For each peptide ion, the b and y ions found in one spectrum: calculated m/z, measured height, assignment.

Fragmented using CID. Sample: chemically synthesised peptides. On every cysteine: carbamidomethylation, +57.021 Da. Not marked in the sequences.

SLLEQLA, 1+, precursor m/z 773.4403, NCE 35
314.207 = 20 (b3+)
331.198 = 30 (y3+)
443.250 = 30 (b4+)
460.240 = 40 (y4+)
571.309 = 180 (b5+)
573.324 = 70 (y5+)
684.393 = 1000 (b6+)

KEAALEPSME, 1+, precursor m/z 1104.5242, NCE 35
400.219 = 20 (b4+)
463.186 = 220 (y4+)
513.303 = 100 (b5+)
592.228 = 40 (y5+)
642.346 = 1000 (b6+)
705.312 = 20 (y6+)
739.398 = 40 (b7+)
776.349 = 30 (y7+)
826.430 = 80 (b8+)
847.387 = 50 (y8+)
957.471 = 510 (b9+)
976.429 = 30 (y9+)

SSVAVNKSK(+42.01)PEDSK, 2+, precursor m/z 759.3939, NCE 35
234.145 = 160 (y2+)
274.140 = 70 (b3+)
345.177 = 230 (b4+)
349.172 = 150 (y3+)
416.706 = 20 (y7++)
444.245 = 100 (b5+)
478.214 = 10 (y4+)
480.753 = 30 (y8++)
537.775 = 30 (y9++)
558.288 = 160 (b6+)
575.267 = 1000 (y5+)
585.312 = 40 (b11++)
587.309 = 80 (y10++)
622.828 = 300 (y11++)
642.825 = 30 (b12++)
672.362 = 240 (y12++)
686.383 = 100 (b7+)
715.878 = 170 (y13++)
745.373 = 190 (y6+)
773.415 = 110 (b8+)
832.405 = 590 (y7+)
943.521 = 700 (b9+)
960.500 = 210 (y8+)
1040.573 = 40 (b10+)
1074.543 = 600 (y9+)
1169.616 = 70 (b11+)
1173.611 = 150 (y10+)
1244.648 = 30 (y11+)
1284.643 = 580 (b12+)
1343.717 = 10 (y12+)
1371.675 = 80 (b13+)

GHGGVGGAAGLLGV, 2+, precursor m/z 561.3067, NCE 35
175.108 = 50 (y2+)
288.192 = 130 (y3+)
361.172 = 10 (b10++)
401.276 = 30 (y4+)
408.199 = 90 (b5+)
417.714 = 320 (b11++)
458.297 = 70 (y5+)
465.220 = 210 (b6+)
474.257 = 1000 (b12++)
502.767 = 390 (b13++)
522.242 = 80 (b7+)
529.334 = 160 (y6+)
532.796 = 60 (y13++)
593.279 = 90 (b8+)
600.372 = 20 (y7+)
657.393 = 20 (y8+)
664.316 = 140 (b9+)
714.414 = 50 (y9+)
721.338 = 70 (b10+)
834.422 = 560 (b11+)
947.506 = 270 (b12+)
1004.527 = 40 (b13+)

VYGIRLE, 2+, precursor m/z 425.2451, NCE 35
261.145 = 10 (y2+)
263.139 = 390 (b2+)
320.160 = 30 (b3+)
375.711 = 40 (y6++)
417.246 = 100 (y3+)
530.330 = 30 (y4+)
587.351 = 1000 (y5+)
589.346 = 20 (b5+)
702.430 = 20 (b6+)
750.414 = 70 (y6+)

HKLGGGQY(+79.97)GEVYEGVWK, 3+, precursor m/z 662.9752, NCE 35
216.634 = 20 (y3++)
245.145 = 10 (y4++)
247.148 = 20 (b5++)
266.161 = 40 (b2+)
275.658 = 20 (b6++)
309.666 = 10 (y5++)
333.192 = 170 (y2+)
339.688 = 40 (b7++)
379.245 = 40 (b3+)
391.198 = 30 (y6++)
432.261 = 160 (y3+)
436.267 = 20 (b4+)
440.732 = 20 (y7++)
461.203 = 180 (b8++)
489.282 = 370 (y4+)
493.288 = 40 (b5+)
505.253 = 30 (y8++)
533.764 = 20 (y9++)
550.310 = 130 (b6+)
554.235 = 630 (b10++)
603.769 = 430 (b11++)
618.325 = 390 (y5+)
655.279 = 40 (y10++)
678.368 = 90 (b7+)
685.300 = 150 (b12++)
719.308 = 50 (y11++)
747.819 = 50 (y12++)
749.822 = 150 (b13++)
776.329 = 20 (y13++)
778.332 = 150 (b14++)
781.388 = 730 (y6+)
804.840 = 40 (y14++)
827.867 = 380 (b15++)
861.382 = 200 (y15++)
880.456 = 1000 (y7+)
920.906 = 90 (b16++)
921.398 = 100 (b8+)
925.430 = 80 (y16++)
978.419 = 30 (b9+)
1009.499 = 70 (y8+)
1066.520 = 190 (y9+)
1107.462 = 60 (b10+)
1206.530 = 30 (b11+)
1309.550 = 50 (y10+)

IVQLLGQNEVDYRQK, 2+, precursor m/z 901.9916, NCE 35
275.171 = 10 (y2+)
341.218 = 190 (b3+)
431.272 = 90 (y3+)
454.302 = 180 (b4+)
526.262 = 10 (y8++)
567.386 = 100 (b5+)
590.291 = 20 (y9++)
594.336 = 800 (y4+)
618.802 = 50 (y10++)
624.408 = 40 (b6+)
675.344 = 80 (y11++)
709.363 = 250 (y5+)
731.886 = 240 (y12++)
752.466 = 90 (b7+)
764.910 = 20 (b13++)
795.915 = 330 (y13++)
808.431 = 130 (y6+)
828.939 = 40 (b14++)
845.450 = 110 (y14++)
866.509 = 50 (b8+)
937.474 = 100 (y7+)
995.552 = 140 (b9+)
1051.517 = 240 (y8+)
1094.620 = 90 (b10+)
1179.575 = 110 (y9+)
1209.647 = 210 (b11+)
1236.597 = 1000 (y10+)
1349.681 = 260 (y11+)
1372.711 = 40 (b12+)
1462.765 = 90 (y12+)
1528.812 = 70 (b13+)
1590.823 = 20 (y13+)
1656.870 = 30 (b14+)

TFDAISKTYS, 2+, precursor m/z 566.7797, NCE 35
249.123 = 170 (b2+)
269.113 = 130 (y2+)
364.150 = 180 (b3+)
370.161 = 50 (y3+)
382.203 = 20 (b7++)
385.208 = 20 (y7++)
432.727 = 60 (b8++)
435.187 = 400 (b4+)
442.722 = 30 (y8++)
498.256 = 170 (y4+)
514.258 = 1000 (b9++)
516.256 = 40 (y9++)
548.271 = 820 (b5+)
585.288 = 630 (y5+)
635.304 = 80 (b6+)
698.372 = 340 (y6+)
763.398 = 120 (b7+)
769.409 = 170 (y7+)
864.446 = 330 (b8+)
884.436 = 620 (y8+)
1027.510 = 250 (b9+)

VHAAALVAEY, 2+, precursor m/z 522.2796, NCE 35
182.081 = 360 (y1+)
311.124 = 160 (y2+)
331.703 = 30 (b7++)
367.221 = 200 (b8++)
379.209 = 20 (b4+)
382.161 = 360 (y3+)
431.743 = 980 (b9++)
450.246 = 80 (b5+)
472.745 = 50 (y9++)
481.229 = 220 (y4+)
563.330 = 290 (b6+)
594.313 = 40 (y5+)
662.398 = 720 (b7+)
665.350 = 30 (y6+)
733.436 = 530 (b8+)
862.478 = 1000 (b9+)

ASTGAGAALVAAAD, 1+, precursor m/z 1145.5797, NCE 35
445.204 = 20 (b6+)
516.241 = 30 (b7+)
559.309 = 30 (y6+)
587.278 = 10 (b8+)
630.346 = 20 (y7+)
700.362 = 90 (b9+)
758.404 = 20 (y9+)
799.431 = 340 (b10+)
870.468 = 370 (b11+)
886.463 = 30 (y11+)
941.505 = 740 (b12+)
987.511 = 20 (y12+)
1012.542 = 1000 (b13+)

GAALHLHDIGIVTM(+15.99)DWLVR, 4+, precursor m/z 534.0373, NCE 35
175.119 = 70 (y1+)
274.187 = 316 (y2+)
287.179 = 70 (y4++)
344.692 = 88 (y5++)
350.698 = 35 (b7++)
387.271 = 1000 (y3+)
408.212 = 53 (b8++)
418.210 = 158 (y6++)
433.579 = 123 (b13+++)
464.754 = 88 (b9++)
468.734 = 281 (y7++)
482.590 = 211 (b14+++)
493.264 = 88 (b10++)
518.268 = 544 (y8++)
520.933 = 316 (b15+++)
549.806 = 211 (b11++)
561.968 = 18 (y14+++)
573.351 = 860 (y4+)
574.810 = 333 (y9++)
582.959 = 947 (b16+++)
599.341 = 421 (b12++)
607.654 = 18 (y15+++)
620.654 = 246 (b17+++)
649.864 = 316 (b13++)
653.677 = 193 (b18+++)
669.028 = 53 (y17+++)
688.378 = 667 (y5+)
723.382 = 211 (b14++)
780.896 = 877 (b15++)
835.413 = 70 (y6+)
873.935 = 211 (b16++)
930.477 = 105 (b17++)
936.461 = 18 (y7+)

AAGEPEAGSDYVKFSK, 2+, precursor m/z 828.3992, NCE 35
329.146 = 40 (b4+)
381.213 = 50 (y3+)
509.308 = 60 (y4+)
551.282 = 20 (y10++)
555.241 = 20 (b6+)
608.377 = 30 (y5+)
615.804 = 10 (y11++)
626.278 = 40 (b7+)
664.330 = 1000 (y12++)
683.299 = 10 (b8+)
728.851 = 10 (y13++)
755.346 = 10 (b15++)
757.362 = 160 (y14++)
770.332 = 10 (b9+)
771.440 = 100 (y6+)
792.881 = 30 (y15++)
885.358 = 40 (b10+)
886.467 = 40 (y7+)
973.499 = 50 (y8+)
1030.520 = 200 (y9+)
1048.422 = 20 (b11+)
1101.557 = 160 (y10+)
1147.490 = 50 (b12+)
1230.600 = 30 (y11+)
1275.585 = 30 (b13+)
1327.653 = 500 (y12+)
1422.654 = 30 (b14+)
1509.686 = 20 (b15+)

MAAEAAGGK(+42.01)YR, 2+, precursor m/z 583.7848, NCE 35
175.119 = 30 (y1+)
203.085 = 40 (b2+)
274.122 = 90 (b3+)
338.182 = 160 (y2+)
382.706 = 10 (y7++)
403.165 = 130 (b4+)
447.227 = 10 (y8++)
474.202 = 200 (b5+)
482.746 = 150 (y9++)
508.288 = 70 (y3+)
518.265 = 30 (y10++)
545.239 = 410 (b6+)
565.309 = 310 (y4+)
602.260 = 120 (b7+)
622.331 = 1000 (y5+)
659.282 = 40 (b8+)
693.368 = 610 (y6+)
764.405 = 410 (y7+)
829.387 = 130 (b9+)
893.448 = 140 (y8+)
964.485 = 130 (y9+)
992.451 = 70 (b10+)
1035.522 = 20 (y10+)